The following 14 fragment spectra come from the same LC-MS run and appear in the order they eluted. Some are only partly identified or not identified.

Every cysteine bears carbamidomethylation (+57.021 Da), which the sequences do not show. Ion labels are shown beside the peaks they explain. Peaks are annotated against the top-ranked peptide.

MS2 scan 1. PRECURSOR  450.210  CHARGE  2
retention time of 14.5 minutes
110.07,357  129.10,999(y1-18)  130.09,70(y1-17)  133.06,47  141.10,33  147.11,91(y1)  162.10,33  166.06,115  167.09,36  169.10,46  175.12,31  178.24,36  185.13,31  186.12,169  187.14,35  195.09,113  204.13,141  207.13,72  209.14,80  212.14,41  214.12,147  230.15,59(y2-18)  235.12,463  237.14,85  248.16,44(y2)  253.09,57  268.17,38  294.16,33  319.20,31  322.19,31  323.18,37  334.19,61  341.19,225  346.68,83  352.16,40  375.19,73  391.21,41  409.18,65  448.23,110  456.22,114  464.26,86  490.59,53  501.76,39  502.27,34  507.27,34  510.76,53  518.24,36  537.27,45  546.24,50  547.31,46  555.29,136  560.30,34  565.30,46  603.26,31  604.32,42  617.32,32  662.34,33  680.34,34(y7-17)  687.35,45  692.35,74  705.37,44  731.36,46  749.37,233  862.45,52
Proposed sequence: SDGSFGTTK [40%]
Observed mass: 898.405 Da

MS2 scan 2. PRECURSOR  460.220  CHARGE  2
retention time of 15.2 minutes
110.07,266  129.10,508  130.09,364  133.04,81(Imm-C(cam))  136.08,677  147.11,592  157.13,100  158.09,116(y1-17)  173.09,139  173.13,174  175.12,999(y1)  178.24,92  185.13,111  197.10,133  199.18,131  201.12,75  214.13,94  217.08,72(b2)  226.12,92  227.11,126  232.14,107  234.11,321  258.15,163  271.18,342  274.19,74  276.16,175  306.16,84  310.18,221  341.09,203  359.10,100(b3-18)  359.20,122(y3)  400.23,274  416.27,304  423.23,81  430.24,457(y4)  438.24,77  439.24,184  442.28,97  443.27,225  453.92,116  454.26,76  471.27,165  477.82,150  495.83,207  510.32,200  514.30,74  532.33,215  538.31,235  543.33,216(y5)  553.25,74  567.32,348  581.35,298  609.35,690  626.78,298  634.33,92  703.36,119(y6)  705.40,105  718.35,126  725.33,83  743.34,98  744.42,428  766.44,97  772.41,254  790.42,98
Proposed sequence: ESCIASPR [99%]
Calculated monoisotopic mass: 918.4229 Da
Explained intensity: 17%
Bond coverage: 5 of 7
From protein: Citrate lyase (Moth_0400, Q2RLF5)
Protein's organism: Moorella thermoacetica
Observed mass: 918.425 Da
Order not shown by the fragments: E1-S2, S6-P7

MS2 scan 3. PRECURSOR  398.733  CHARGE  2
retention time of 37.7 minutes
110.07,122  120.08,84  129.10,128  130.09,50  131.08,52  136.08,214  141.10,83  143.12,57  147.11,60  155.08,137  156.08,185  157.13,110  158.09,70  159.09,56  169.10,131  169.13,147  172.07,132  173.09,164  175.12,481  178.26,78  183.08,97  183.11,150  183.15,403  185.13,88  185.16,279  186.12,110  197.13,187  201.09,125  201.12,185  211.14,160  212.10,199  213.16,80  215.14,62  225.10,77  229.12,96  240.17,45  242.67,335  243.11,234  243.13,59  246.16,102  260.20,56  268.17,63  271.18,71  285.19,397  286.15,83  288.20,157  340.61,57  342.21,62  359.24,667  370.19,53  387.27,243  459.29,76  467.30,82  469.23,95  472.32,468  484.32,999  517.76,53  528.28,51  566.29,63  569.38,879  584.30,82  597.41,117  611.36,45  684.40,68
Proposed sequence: no reliable match
Observed mass: 795.451 Da

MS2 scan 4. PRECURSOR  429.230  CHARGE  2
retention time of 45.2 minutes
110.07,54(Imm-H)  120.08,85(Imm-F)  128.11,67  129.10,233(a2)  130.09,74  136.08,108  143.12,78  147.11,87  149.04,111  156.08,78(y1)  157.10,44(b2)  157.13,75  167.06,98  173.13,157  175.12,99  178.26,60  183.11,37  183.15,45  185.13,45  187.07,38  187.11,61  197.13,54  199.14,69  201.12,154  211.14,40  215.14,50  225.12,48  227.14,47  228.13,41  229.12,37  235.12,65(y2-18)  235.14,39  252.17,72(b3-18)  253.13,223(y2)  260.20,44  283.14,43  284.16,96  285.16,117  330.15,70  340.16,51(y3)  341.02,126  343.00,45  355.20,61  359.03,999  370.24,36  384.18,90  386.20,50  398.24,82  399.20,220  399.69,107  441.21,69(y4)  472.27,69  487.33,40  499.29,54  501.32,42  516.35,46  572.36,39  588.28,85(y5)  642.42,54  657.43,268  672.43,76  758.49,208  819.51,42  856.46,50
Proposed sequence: VGLFTSPH [90%]
Calculated monoisotopic mass: 856.4443 Da
Explained intensity: 17%
Bond coverage: 6 of 7
Observed mass: 856.445 Da
Order not shown by the fragments: V1-G2

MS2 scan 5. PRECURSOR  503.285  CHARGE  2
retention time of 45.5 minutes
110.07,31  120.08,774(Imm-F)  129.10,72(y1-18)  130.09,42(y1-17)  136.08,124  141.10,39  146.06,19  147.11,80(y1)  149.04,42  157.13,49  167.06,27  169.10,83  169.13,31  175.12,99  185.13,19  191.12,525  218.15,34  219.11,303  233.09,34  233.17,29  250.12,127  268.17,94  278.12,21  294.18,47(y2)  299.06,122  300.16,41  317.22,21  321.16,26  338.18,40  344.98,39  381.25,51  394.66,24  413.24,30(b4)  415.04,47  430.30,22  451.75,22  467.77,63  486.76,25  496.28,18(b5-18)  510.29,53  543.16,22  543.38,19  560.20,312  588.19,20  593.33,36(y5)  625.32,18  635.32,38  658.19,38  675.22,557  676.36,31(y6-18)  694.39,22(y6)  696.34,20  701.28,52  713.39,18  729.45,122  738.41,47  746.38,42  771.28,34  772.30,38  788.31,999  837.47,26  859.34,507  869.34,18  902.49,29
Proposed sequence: ITPTTPTFK [55%]
Observed mass: 1004.555 Da

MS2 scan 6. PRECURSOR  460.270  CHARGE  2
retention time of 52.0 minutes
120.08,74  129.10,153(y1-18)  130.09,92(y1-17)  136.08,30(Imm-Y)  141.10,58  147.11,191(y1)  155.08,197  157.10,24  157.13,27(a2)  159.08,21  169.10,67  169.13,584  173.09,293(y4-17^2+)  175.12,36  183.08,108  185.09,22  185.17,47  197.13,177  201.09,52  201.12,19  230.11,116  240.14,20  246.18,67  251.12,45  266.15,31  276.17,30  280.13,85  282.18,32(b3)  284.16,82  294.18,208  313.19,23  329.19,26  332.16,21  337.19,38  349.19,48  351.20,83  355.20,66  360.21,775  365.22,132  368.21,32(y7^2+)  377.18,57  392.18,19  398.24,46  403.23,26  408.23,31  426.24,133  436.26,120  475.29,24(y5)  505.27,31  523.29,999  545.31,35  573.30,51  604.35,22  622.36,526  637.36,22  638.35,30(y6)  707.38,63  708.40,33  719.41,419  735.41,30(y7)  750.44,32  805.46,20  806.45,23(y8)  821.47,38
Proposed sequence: IAPYLTGGK [55%]
Observed mass: 918.525 Da

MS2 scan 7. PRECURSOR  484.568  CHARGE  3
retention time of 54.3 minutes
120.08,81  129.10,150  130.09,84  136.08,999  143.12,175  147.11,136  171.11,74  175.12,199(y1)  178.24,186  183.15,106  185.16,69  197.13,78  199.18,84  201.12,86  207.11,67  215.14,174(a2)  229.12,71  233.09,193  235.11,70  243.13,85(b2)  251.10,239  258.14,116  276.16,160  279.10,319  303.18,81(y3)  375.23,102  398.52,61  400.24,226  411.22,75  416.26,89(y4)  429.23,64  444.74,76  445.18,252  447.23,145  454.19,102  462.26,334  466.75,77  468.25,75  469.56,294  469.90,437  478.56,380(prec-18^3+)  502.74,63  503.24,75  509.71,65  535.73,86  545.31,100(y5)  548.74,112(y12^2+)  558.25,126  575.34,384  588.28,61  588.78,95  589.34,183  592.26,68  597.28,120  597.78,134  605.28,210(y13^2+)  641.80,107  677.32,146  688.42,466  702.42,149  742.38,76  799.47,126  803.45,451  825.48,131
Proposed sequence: EILAAAAGGDELAGR with a potassium ion in place of a proton (+37.956 Da); the site is not settled [40%]
Observed mass: 1450.682 Da

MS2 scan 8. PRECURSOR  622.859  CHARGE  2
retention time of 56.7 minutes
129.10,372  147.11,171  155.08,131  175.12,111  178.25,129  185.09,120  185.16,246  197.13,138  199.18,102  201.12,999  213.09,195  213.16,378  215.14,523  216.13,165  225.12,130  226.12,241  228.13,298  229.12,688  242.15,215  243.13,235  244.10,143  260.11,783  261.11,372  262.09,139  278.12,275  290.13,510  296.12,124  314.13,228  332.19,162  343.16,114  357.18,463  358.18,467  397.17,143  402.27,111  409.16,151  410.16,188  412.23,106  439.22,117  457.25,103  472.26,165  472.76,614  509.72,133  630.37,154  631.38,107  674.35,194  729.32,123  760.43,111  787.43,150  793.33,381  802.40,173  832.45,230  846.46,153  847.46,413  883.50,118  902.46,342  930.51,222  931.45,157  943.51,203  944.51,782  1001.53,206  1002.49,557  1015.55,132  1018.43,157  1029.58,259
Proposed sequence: unknown
Observed mass: 1243.703 Da

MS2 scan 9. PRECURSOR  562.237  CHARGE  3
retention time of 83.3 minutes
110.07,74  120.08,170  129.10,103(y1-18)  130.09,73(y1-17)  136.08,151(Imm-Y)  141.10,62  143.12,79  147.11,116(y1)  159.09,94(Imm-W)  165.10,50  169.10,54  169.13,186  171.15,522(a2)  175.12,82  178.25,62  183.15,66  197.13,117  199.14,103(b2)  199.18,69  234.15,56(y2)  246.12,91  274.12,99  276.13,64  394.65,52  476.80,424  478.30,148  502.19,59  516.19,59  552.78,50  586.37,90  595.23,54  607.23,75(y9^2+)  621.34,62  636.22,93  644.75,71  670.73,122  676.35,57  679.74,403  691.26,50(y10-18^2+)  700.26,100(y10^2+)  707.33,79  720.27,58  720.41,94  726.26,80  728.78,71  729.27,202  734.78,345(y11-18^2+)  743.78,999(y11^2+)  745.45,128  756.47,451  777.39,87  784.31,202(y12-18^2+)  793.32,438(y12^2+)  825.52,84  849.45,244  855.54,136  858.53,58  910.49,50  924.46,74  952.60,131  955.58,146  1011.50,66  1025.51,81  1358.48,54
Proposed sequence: VVSWYDNEWAYSK, carrying a calcium ion in place of two protons (+37.947 Da) at an undetermined site [90%]
Observed mass: 1683.689 Da

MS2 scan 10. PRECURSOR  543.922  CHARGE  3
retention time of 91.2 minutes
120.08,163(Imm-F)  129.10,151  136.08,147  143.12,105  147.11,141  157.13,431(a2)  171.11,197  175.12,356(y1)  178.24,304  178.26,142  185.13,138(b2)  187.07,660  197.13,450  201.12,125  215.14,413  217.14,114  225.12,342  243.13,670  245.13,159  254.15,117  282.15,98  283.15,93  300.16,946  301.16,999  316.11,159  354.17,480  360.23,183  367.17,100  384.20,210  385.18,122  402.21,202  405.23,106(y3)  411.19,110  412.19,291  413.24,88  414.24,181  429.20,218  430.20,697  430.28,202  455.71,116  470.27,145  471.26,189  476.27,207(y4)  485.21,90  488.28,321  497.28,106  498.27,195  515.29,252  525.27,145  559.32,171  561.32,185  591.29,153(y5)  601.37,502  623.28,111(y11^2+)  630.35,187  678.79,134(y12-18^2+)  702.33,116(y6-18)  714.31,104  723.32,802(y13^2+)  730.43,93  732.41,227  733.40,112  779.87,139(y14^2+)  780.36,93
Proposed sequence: ALAEALFGDEDAMVR plus a sodium ion in place of a proton (+21.982 Da), site not determined [90%]
Observed mass: 1628.744 Da

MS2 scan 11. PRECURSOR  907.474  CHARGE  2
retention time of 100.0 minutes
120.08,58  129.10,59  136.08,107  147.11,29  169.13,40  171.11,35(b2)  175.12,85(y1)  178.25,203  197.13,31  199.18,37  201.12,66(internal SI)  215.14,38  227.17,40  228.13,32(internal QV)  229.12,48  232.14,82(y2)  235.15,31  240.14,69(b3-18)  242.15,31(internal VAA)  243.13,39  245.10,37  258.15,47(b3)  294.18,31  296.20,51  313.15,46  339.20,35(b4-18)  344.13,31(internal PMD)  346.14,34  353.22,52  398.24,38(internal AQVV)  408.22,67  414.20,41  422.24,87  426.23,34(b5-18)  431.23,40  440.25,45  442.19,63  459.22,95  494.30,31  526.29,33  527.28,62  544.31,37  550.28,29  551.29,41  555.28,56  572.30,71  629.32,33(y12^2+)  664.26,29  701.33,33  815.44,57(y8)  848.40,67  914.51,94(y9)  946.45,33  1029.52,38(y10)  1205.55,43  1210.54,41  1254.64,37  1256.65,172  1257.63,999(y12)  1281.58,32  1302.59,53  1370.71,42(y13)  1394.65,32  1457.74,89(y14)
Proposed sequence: LGSVSIPMDVAAQVVN(deam)GR [75%]; alternatively LGSVSIPMDVAAQ(deam)VVNGR [25%]
The doubt is over which residue is modified.
From protein: Copper amine oxidase-like protein (Moth_2343, Q2RG10)
Protein's organism: Moorella thermoacetica
Observed mass: 1812.933 Da

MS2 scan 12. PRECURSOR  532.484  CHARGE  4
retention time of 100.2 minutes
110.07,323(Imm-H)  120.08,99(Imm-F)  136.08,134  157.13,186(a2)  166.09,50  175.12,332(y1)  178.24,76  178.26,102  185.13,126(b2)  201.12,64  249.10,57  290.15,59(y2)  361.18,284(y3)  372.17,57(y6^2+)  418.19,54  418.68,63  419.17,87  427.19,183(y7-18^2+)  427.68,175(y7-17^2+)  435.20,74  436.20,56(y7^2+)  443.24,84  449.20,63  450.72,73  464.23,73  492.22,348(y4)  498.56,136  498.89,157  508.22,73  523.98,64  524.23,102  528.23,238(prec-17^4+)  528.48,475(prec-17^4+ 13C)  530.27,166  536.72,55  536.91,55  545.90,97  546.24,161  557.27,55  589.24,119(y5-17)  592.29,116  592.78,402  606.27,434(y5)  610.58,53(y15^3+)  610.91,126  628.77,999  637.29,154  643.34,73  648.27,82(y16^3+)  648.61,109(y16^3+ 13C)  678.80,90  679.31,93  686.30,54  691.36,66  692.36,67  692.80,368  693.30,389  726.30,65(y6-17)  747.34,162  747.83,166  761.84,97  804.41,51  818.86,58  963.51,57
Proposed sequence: ALIFGWGNPFDQHNMADR, carrying a calcium ion in place of two protons (+37.947 Da) at an undetermined site [90%]
Observed mass: 2125.907 Da

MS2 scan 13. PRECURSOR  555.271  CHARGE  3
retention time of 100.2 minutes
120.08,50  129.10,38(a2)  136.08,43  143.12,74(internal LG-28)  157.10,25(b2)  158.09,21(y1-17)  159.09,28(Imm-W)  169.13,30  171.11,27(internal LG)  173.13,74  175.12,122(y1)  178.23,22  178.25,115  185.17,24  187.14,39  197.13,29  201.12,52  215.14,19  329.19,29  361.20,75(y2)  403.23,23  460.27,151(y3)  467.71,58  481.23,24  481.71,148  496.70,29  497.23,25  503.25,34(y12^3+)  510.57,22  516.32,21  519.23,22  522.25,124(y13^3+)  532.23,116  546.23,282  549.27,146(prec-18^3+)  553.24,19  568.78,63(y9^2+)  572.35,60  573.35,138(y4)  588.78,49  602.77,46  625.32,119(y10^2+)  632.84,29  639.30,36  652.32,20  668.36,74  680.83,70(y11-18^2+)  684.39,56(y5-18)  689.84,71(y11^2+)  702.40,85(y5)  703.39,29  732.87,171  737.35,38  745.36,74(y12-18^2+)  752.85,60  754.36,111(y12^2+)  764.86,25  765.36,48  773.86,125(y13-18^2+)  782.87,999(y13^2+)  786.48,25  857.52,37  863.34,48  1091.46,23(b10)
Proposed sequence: VGEELGLPEEIVWR, carrying a calcium ion in place of two protons (+37.947 Da) at an undetermined site [90%]
Observed mass: 1662.791 Da

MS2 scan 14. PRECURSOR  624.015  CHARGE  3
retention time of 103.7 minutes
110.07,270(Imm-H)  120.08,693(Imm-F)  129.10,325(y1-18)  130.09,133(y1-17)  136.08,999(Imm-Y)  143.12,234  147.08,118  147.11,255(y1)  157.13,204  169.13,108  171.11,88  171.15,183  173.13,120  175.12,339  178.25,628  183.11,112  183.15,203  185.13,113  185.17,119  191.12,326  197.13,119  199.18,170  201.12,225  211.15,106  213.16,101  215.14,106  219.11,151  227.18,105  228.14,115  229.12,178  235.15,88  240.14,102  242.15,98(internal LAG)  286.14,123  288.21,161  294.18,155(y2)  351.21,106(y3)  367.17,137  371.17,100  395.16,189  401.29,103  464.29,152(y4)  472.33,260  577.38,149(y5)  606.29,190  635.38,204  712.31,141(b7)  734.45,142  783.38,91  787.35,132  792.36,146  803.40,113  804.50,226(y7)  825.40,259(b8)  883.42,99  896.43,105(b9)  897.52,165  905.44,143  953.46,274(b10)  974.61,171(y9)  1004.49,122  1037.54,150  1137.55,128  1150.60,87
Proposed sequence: YAGHPGELAGLNLLLGFK [99%]
Calculated monoisotopic mass: 1869.0149 Da
Explained intensity: 38%
Bond coverage: 10 of 17
Observed mass: 1869.023 Da
Order not shown by the fragments: Y1-E7, N12-L13

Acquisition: Taxon: Moorella thermoacetica ATCC 39073. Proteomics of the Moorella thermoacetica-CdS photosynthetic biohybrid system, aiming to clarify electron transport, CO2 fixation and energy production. Sample details: strain: ATCC 39073. Proteins were digested with trypsin. Mass spectrometer: Orbitrap Fusion Lumos. Fragmentation method: HCD.